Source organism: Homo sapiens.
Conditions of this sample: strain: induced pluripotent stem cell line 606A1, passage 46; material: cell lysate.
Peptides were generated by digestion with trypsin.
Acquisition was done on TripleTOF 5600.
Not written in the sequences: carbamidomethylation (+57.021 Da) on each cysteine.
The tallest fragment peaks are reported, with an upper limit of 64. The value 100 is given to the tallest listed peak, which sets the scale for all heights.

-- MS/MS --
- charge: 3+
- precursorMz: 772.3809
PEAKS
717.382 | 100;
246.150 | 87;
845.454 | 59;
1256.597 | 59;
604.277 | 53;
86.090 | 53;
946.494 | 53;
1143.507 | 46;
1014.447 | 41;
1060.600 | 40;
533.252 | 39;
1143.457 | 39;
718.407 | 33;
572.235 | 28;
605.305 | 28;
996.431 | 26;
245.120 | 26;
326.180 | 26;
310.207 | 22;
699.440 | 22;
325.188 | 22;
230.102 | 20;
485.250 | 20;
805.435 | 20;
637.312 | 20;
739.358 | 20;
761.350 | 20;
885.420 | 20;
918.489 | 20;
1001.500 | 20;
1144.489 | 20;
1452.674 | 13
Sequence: FPEDGPELEEILTQLATADAR - 90%
Modified residues: none
Molecular formula: C101H159N25O37
Calculated monoisotopic mass: 2314.1329 Da
Error: -5.2 ppm
Share of listed intensity explained: 38%
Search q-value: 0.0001
From protein: Dipeptidyl peptidase 3 (DPP3, Q9NY33)
Location: 704-724
Precursor neutral mass: 2314.121 Da
Residues whose order the peaks leave open: F1-L8, L15-R21
Fragment matches: 717.382 -> y7, 845.454 -> y8, 1256.597 -> b11, 946.494 -> y9, 1143.507 -> b10, 1014.447 -> b9, 996.431 -> b9-H2O, 885.420 -> b8, 1452.674 -> b13-H2O